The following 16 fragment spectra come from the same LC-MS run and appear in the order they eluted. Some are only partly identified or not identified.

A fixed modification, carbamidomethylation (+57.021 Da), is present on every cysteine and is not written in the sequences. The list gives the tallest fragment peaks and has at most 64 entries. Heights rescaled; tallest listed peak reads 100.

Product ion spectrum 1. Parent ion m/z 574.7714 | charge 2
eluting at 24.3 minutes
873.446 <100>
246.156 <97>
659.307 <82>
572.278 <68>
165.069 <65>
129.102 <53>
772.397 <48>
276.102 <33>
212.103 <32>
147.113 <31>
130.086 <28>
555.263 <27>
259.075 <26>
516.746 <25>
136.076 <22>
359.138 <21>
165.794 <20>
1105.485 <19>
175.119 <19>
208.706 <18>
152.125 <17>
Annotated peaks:
- 175.119: y1
- 212.103: b2-CH4SO
- 246.156: y2
- 259.075: b2-NH3
- 276.102: b2
- 359.138: b3-H2O
- 572.278: y5
- 659.307: y6
- 772.397: y7
- 873.446: y8
What it could be:
#1 M(+15.99)QTLSPNDAR (confidence 99%)
Modifications: oxidation on M1 | Theoretical neutral mass: 1147.5292 Da | Precursor mass error: -0.8 ppm | Explained intensity: 62% | Bonds covered: 6 of 9 | Organism: Cupriavidus metallidurans

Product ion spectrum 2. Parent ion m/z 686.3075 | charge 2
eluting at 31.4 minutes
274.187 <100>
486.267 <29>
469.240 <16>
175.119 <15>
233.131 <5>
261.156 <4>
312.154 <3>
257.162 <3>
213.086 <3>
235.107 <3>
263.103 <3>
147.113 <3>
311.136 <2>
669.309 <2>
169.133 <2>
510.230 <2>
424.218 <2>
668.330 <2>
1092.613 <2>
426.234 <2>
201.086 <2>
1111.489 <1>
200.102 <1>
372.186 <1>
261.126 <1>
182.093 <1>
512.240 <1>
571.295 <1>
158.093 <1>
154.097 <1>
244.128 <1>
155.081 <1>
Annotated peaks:
- 147.113: y1
- 233.131: a2
- 261.126: b2
- 668.330: y6
- 1111.489: y11
What it could be:
#1 M(+15.99)IAEDGADYATAK (confidence 90%)
Modifications: oxidation on M1 | Theoretical neutral mass: 1370.6024 Da | Precursor mass error: -1.4 ppm | Explained intensity: 6% | Bonds covered: 3 of 12 | Organism: Cupriavidus metallidurans

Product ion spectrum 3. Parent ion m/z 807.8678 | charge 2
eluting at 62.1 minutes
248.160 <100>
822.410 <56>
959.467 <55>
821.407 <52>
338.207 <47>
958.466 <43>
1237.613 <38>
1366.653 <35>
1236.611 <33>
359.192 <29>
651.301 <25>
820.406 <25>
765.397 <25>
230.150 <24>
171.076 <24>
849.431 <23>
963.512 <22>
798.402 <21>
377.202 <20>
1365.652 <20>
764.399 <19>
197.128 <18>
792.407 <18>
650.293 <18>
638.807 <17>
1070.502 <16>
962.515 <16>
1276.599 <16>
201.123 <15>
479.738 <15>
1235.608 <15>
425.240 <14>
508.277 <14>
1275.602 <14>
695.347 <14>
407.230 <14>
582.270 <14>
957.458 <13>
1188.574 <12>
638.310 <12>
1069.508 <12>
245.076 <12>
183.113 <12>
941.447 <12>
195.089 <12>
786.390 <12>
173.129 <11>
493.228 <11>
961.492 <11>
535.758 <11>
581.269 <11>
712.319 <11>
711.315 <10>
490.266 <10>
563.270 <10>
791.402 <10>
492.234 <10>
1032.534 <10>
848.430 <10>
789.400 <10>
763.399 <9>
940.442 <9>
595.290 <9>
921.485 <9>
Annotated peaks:
- 765.397: y6
- 921.485: y8
What it could be:
#1 MGMTGTDGVYIQGER (confidence 60%)

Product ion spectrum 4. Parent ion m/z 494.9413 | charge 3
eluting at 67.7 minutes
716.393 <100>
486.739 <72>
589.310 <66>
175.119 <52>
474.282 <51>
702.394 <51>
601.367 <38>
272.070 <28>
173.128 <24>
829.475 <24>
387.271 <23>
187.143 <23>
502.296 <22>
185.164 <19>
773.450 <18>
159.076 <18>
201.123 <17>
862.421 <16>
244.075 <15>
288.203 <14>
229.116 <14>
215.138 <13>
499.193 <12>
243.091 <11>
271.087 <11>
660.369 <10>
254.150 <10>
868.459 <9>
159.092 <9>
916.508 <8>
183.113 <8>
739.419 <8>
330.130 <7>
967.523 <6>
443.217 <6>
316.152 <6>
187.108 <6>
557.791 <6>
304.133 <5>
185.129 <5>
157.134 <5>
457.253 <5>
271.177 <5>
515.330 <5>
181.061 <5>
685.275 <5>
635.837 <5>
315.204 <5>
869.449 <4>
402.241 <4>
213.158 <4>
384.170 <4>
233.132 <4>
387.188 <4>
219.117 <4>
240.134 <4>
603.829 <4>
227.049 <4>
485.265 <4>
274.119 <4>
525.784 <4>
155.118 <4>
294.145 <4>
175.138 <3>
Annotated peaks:
- 175.119: y1
- 185.164: a2
- 213.158: b2
- 402.241: y4
- 515.330: y5
- 525.784: y10-CH4SO²⁺
- 557.791: y10²⁺
- 603.829: y12-CH4SO²⁺
- 635.837: y12²⁺
- 739.419: y7
- 868.459: y8
- 967.523: y9
What it could be:
#1 IVGVM(+15.99)VESHLVAGR (confidence 90%)
Modifications: oxidation on M5 | Theoretical neutral mass: 1481.8024 Da | Precursor mass error: -0.2 ppm | Explained intensity: 13% | Bonds covered: 8 of 13 | Organism: Cupriavidus metallidurans
Probably co-isolated: QCIDWLR, charge 2, m/z 495.74; its peaks: y2 288.203, y3 474.282, y4 589.310, y5 702.394, y6 862.421

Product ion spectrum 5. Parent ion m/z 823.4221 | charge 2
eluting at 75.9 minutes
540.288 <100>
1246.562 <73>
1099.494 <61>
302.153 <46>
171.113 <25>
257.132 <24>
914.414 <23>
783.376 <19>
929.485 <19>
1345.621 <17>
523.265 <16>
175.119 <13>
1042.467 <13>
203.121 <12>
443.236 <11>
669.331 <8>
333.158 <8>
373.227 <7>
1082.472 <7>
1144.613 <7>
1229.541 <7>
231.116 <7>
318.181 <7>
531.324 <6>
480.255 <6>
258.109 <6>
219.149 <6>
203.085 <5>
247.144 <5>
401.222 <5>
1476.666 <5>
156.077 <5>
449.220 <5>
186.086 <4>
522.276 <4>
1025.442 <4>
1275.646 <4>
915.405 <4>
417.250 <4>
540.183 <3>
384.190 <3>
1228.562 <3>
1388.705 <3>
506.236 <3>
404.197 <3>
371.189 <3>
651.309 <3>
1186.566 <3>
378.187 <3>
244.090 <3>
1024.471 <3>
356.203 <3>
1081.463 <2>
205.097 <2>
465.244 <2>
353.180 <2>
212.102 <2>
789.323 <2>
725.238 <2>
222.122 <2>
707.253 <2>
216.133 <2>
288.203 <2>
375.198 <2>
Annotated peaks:
- 175.119: y1
- 258.109: b2
- 353.180: b3-H2O
- 371.189: b3
- 465.244: y8²⁺
- 531.324: y5
- 929.485: y8
- 1144.613: y10
- 1275.646: y11
What it could be:
#1 QELMSKPWDSGLVR (confidence 90%)
Modifications: none | Theoretical neutral mass: 1644.8294 Da | Precursor mass error: +0.2 ppm | Explained intensity: 9% | Bonds covered: 6 of 13 | Organism: Cupriavidus metallidurans
Probably co-isolated: VAMVFGQMNEPPGNR, charge 2, m/z 823.89; its peaks: b2 171.113, b3 302.153, b4 401.222, y4 443.236, y5 540.288, y6 669.331, y7 783.376, y8 914.414, y9 1042.467, y10 1099.494, y11 1246.562, y12 1345.621, y13 1476.666

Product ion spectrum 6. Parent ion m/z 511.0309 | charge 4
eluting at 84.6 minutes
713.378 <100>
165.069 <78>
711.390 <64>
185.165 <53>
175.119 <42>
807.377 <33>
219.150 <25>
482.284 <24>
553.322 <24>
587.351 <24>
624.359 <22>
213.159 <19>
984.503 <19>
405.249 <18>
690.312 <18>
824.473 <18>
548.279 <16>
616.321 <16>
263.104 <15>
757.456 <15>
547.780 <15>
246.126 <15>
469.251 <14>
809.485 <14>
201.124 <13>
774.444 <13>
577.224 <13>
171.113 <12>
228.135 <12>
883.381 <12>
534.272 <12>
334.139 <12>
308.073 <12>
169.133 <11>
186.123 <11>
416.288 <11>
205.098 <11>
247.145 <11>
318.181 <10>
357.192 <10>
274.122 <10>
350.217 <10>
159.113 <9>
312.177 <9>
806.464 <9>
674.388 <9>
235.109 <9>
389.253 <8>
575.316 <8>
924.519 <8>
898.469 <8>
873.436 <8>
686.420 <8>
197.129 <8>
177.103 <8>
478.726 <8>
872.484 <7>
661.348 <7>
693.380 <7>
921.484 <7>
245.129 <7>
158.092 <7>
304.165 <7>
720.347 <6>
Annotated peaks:
- 158.092: y1-NH3
- 175.119: y1
- 185.165: a2
- 213.159: b2
- 350.217: b3
- 575.316: y5
- 674.388: b7
- 898.469: y8
What it could be:
#1 VLHPVAGQPMLSHVLDTAR (confidence 90%)
Modifications: none | Theoretical neutral mass: 2040.0939 Da | Precursor mass error: +0.3 ppm | Explained intensity: 15% | Bonds covered: 6 of 18 | Organism: Cupriavidus metallidurans
Probably co-isolated: FDAVGELIR, charge 2, m/z 510.28; its peaks: b2 263.104, b3 334.139, y5 587.351, y6 686.420, y7 757.456, y8 872.484

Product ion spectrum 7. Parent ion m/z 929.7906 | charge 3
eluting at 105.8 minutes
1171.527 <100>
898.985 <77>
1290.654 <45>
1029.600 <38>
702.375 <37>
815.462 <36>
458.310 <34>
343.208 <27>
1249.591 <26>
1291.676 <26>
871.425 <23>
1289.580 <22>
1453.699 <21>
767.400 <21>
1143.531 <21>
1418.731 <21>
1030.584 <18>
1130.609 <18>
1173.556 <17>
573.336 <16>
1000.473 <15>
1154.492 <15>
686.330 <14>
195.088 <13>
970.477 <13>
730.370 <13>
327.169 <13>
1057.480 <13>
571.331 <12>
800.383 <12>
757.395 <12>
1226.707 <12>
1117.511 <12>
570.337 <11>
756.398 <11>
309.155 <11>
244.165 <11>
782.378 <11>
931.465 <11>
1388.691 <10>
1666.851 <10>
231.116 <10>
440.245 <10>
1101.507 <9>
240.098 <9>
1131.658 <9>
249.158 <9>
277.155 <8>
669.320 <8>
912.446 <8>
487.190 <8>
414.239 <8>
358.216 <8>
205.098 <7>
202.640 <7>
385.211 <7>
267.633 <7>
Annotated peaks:
- 309.155: int. PTQ-H2O
- 327.169: int. PTQ
- 414.239: b4
- 458.310: y4
- 573.336: y5
- 702.375: y6
- 756.398: b7
- 815.462: y7
- 871.425: b8
- 1000.473: b9
- 1029.600: y9
- 1057.480: b10
- 1143.531: a11
- 1154.492: b11-NH3
- 1171.527: b11
- 1290.654: y11
- 1418.731: y12
What it could be:
#1 RGSLNLDDEGNPTQCTTLIEDGILR (confidence 99%)
Modifications: only the fixed ones | Theoretical neutral mass: 2786.3505 Da | Precursor mass error: -0.2 ppm | Explained intensity: 44% | Bonds covered: 13 of 24 | Organism: Cupriavidus metallidurans

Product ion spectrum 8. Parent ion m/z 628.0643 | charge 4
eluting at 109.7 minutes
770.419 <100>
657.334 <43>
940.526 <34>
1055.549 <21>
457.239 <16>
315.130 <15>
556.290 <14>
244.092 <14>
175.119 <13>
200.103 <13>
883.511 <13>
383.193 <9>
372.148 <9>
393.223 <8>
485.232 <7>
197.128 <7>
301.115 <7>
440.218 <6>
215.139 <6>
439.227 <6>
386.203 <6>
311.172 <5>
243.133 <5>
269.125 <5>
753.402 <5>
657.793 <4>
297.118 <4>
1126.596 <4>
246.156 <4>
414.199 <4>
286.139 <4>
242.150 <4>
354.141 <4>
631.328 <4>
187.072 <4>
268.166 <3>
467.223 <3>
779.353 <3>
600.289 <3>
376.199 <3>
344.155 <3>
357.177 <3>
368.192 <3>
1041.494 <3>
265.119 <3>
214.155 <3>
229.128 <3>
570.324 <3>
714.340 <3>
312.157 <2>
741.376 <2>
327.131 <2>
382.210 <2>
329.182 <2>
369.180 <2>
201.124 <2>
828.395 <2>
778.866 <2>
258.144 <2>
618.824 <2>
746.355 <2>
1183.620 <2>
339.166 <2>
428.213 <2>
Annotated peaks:
- 175.119: y1
- 215.139: a2
- 243.133: b2
- 600.289: y11²⁺
- 631.328: y5
- 657.793: y12²⁺
- 714.340: y13²⁺
- 741.376: b8
- 746.355: y6
- 778.866: y14²⁺
- 828.395: y15²⁺
- 1041.494: y9
What it could be:
#1 LEAAGLADLVELDSAGTHDYHVGR (confidence 90%)
Modifications: none | Theoretical neutral mass: 2508.2245 Da | Precursor mass error: +1.4 ppm | Explained intensity: 10% | Bonds covered: 11 of 23 | Organism: Cupriavidus metallidurans
Probably co-isolated: AGADGILTYFAR, charge 2, m/z 627.83; its peaks: b3 200.103, y2 246.156, b4 315.130, b5 372.148, y3 393.223, b6 485.232, y4 556.290, y5 657.334, y6 770.419, y8 940.526, y9 1055.549

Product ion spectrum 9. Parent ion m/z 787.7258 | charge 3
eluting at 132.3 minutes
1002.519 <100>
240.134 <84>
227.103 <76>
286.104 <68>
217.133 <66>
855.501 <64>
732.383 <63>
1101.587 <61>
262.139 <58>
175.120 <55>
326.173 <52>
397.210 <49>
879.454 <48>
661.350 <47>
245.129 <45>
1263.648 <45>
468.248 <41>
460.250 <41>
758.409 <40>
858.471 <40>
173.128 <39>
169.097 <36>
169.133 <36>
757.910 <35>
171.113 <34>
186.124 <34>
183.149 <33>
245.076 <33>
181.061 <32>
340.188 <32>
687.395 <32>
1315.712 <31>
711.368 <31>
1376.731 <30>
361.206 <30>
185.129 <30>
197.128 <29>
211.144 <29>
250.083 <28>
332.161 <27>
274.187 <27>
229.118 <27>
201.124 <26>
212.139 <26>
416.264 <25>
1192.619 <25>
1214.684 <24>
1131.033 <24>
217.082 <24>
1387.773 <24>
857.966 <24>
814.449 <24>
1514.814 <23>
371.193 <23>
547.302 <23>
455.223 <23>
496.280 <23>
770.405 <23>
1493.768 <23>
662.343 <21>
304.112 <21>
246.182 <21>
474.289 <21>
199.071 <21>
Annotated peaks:
- 175.120: y1
- 274.187: y2
- 460.250: y4
- 757.910: y15²⁺
- 758.409: y15²⁺ iso1
- 814.449: y16²⁺
- 857.966: y17²⁺
- 858.471: y17²⁺ iso1
- 1002.519: y9
- 1101.587: y10
- 1315.712: y12
- 1514.814: y15
What it could be:
#1 DGMDEVSLGAATLVGELKDGEVR (confidence 90%)
Modifications: none | Theoretical neutral mass: 2360.1530 Da | Precursor mass error: +1.1 ppm | Explained intensity: 21% | Bonds covered: 9 of 22 | Organism: Cupriavidus metallidurans
Probably co-isolated: ESSIPFSYSDGKEVMGYSHDYLLAIVDK, charge 4, m/z 788.38; its peaks: b2 217.082, y2 262.139, b3 304.112, y3 361.206, y4 474.289, y13 1493.768

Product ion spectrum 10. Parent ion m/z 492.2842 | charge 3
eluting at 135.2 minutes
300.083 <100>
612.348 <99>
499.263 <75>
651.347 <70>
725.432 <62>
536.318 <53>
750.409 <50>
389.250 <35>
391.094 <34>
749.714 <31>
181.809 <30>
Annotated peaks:
- 389.250: y3
- 499.263: b4
- 536.318: y4
- 612.348: b5
- 651.347: y5
- 725.432: b6
- 750.409: y6
What it could be:
#1 NRIDLLVDFLTR (confidence 99%)
Modifications: none | Theoretical neutral mass: 1473.8304 Da | Precursor mass error: +0.3 ppm | Explained intensity: 70% | Bonds covered: 6 of 11 | Organism: Cupriavidus metallidurans

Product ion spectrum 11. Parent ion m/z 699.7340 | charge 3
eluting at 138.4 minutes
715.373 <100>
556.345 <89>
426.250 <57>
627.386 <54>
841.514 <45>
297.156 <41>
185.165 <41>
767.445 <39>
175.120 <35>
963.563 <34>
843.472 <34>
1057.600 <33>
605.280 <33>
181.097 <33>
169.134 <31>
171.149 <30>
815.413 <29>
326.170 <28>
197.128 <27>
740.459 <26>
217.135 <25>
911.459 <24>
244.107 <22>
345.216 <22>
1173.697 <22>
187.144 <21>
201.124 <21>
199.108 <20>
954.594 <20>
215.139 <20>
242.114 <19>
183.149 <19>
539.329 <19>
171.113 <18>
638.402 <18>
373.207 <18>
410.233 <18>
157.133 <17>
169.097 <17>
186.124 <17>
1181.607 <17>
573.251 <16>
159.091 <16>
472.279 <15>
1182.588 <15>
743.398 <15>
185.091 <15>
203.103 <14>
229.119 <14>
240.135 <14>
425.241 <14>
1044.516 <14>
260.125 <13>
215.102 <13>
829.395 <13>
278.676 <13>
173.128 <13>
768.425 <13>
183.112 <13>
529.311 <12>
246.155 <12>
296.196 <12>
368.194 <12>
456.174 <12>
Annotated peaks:
- 185.091: b2-H2O
- 203.103: b2
- 240.135: int. APA
- 242.114: b3-H2O
- 260.125: b3
- 278.676: y5²⁺
- 297.156: int. PAQ
- 368.194: int. APAQ
- 373.207: b4
- 472.279: b5
- 539.329: y5-NH3
- 556.345: y5
- 627.386: y6
- 740.459: y7
- 743.398: b8
- 841.514: y8
- 954.594: y9
- 1044.516: b11
What it could be:
#1 TTGIVVDGVSDVLTLAPAQIK (confidence 99%)
Modifications: none | Theoretical neutral mass: 2096.1729 Da | Precursor mass error: +3.5 ppm | Explained intensity: 29% | Bonds covered: 11 of 20 | Organism: Cupriavidus metallidurans

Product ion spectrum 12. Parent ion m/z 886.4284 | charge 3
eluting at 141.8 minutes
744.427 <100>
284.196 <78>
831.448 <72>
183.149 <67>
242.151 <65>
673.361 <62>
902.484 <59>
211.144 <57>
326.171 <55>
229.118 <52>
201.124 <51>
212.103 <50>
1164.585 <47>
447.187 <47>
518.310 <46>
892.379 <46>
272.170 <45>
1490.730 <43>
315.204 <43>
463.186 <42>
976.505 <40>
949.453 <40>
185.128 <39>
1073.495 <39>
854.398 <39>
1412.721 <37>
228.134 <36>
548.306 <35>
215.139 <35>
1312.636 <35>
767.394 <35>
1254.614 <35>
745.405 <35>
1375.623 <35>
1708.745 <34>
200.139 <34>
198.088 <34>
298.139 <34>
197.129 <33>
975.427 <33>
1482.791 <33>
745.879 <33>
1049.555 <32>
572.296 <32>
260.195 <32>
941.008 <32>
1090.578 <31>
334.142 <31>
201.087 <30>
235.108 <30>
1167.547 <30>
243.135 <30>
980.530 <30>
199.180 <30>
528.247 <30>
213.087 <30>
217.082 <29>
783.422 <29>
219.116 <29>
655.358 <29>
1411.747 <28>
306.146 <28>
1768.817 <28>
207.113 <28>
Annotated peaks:
- 217.082: b2
- 298.139: b3-H2O
- 463.186: b4
- 548.306: y6
- 744.427: y8
- 831.448: y9
- 892.379: b8
- 902.484: y10
- 1049.555: y11
- 1164.585: y12
What it could be:
#1 DTVM(+15.99)VDNTPIDYLDFASPVSGLGSK (confidence 90%)
Modifications: oxidation on M4 | Theoretical neutral mass: 2656.2578 Da | Precursor mass error: +2.1 ppm | Explained intensity: 19% | Bonds covered: 9 of 24 | Organism: Cupriavidus metallidurans

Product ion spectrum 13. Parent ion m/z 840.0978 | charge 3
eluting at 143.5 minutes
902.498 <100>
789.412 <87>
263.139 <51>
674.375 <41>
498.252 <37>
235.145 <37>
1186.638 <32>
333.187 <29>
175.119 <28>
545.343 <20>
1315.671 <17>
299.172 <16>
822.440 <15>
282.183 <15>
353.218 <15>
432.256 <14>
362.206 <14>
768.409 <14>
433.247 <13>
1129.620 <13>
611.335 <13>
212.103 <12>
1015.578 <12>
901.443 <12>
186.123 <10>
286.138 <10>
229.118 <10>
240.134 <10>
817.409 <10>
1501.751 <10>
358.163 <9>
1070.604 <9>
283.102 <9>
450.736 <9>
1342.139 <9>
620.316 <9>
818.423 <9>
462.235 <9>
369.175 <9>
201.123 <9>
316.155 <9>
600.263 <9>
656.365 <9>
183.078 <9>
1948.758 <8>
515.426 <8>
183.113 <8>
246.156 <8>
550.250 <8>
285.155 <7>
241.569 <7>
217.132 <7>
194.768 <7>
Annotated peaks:
- 175.119: y1
- 183.113: int. TV-H2O
- 201.123: int. TV
- 229.118: int. ID
- 235.145: a2
- 246.156: y2
- 263.139: b2
- 285.155: int. GNL
- 286.138: int. VDA
- 299.172: int. VAQ
- 333.187: y3
- 358.163: int. IDE
- 362.206: b3
- 432.256: y4
- 433.247: b4
- 545.343: y5
- 656.365: y6-H2O
- 674.375: y6
- 789.412: y7
- 817.409: b8
- 901.443: b9-NH3
- 902.498: y8
- 1015.578: y9
- 1129.620: y10
- 1186.638: y11
- 1315.671: y12
- 1501.751: y14
What it could be:
#1 YVVAQANATVDAEGNLIDELVSAR (confidence 99%)
Modifications: none | Theoretical neutral mass: 2517.2711 Da | Precursor mass error: +0.2 ppm | Explained intensity: 69% | Bonds covered: 17 of 23 | Organism: Cupriavidus metallidurans

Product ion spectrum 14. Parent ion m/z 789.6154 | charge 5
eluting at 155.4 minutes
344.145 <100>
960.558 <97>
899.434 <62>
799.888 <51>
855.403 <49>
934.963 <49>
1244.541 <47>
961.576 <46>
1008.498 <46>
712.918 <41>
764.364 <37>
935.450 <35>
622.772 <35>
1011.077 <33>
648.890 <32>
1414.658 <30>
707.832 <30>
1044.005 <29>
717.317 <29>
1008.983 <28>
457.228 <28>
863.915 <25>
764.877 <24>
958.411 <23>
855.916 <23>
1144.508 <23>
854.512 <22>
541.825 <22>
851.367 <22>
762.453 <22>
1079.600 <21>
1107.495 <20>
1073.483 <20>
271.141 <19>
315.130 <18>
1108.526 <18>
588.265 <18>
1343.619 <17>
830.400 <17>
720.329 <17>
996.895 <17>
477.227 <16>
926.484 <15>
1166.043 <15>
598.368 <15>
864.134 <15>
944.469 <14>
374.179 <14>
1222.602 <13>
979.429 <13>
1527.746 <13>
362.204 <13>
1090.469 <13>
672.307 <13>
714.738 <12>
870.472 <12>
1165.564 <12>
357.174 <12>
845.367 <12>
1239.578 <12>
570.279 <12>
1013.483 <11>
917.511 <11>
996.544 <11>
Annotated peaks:
- 271.141: int. AQA
- 374.179: b3
- 541.825: y10²⁺
- 598.368: y11²⁺
- 648.890: y12²⁺
- 712.918: y13²⁺
- 762.453: y14²⁺
- 854.512: y16²⁺
- 958.411: b9
- 960.558: y18²⁺
- 1011.077: y19²⁺
- 1079.600: y20²⁺
- 1239.578: b12
What it could be:
#1 MELFGGHDAPLAVVDYAHTPDALVQTLTALRPVAQAR (confidence 90%)
Modifications: none | Theoretical neutral mass: 3943.0414 Da | Precursor mass error: -0.2 ppm | Explained intensity: 23% | Bonds covered: 12 of 36 | Organism: Cupriavidus metallidurans

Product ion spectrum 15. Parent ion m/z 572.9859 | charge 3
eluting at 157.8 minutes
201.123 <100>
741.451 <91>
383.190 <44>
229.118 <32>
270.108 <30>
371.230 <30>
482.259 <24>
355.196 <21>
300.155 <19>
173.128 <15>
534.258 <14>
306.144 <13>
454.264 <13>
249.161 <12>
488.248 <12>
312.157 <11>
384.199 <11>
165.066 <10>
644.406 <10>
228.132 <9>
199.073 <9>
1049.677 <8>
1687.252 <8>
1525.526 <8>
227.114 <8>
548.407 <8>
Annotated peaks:
- 201.123: a2
- 229.118: b2
- 270.108: int. PGD
- 300.155: b3
- 306.144: int. AAY
- 355.196: int. SLPG
- 371.230: y7²⁺
- 383.190: int. LPGD
- 482.259: int. PGDLV
- 534.258: b5
- 741.451: y7
What it could be:
#1 DIAAYIESLPGDLVLK (confidence 90%)
Modifications: none | Theoretical neutral mass: 1715.9346 Da | Precursor mass error: +0.8 ppm | Explained intensity: 73% | Bonds covered: 4 of 15 | Organism: Cupriavidus metallidurans

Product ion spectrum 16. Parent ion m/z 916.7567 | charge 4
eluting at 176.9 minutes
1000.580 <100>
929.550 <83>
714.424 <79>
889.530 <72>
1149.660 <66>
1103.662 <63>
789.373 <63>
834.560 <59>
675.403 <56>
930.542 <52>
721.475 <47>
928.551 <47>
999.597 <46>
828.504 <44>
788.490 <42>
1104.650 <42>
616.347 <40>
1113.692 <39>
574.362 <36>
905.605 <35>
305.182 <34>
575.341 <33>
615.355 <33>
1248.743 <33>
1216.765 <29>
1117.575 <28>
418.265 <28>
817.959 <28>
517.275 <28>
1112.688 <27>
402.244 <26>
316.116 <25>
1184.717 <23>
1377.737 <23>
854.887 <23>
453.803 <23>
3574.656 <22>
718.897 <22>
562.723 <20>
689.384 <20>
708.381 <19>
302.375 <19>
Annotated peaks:
- 305.182: y3
- 418.265: y4
- 574.362: y6
- 675.403: y7
- 788.490: y8
- 789.373: b13²⁺
- 828.504: y16-NH3²⁺
- 854.887: b14²⁺
- 889.530: y9
- 1103.662: y11
- 1216.765: y12
What it could be:
#1 YLQSGYIYHYAFAMIIGMLVLLTLTITGVIGTK (confidence 90%)
Modifications: none | Theoretical neutral mass: 3662.9860 Da | Precursor mass error: +3.2 ppm | Explained intensity: 29% | Bonds covered: 10 of 32 | Organism: Cupriavidus metallidurans
Probably co-isolated: AGRPLLIIAEDVEGEALATLVVNNIR, charge 3, m/z 916.19; its peaks: y3 402.244, y5 615.355, y6 714.424, b7 721.475, b8 834.560, y8 928.551, y9 999.597, b11 1149.660

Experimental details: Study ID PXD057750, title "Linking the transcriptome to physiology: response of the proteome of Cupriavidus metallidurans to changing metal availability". The sample originates from Cupriavidus metallidurans CH34. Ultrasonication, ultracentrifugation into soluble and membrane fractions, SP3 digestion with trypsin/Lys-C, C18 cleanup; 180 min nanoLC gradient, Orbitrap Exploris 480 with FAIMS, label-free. Experimental condition: medium: Tris-buffered mineral salt medium with sodium gluconate. The protein sample was treated with trypsin for digestion. Acquisition: HCD on Orbitrap Exploris 480.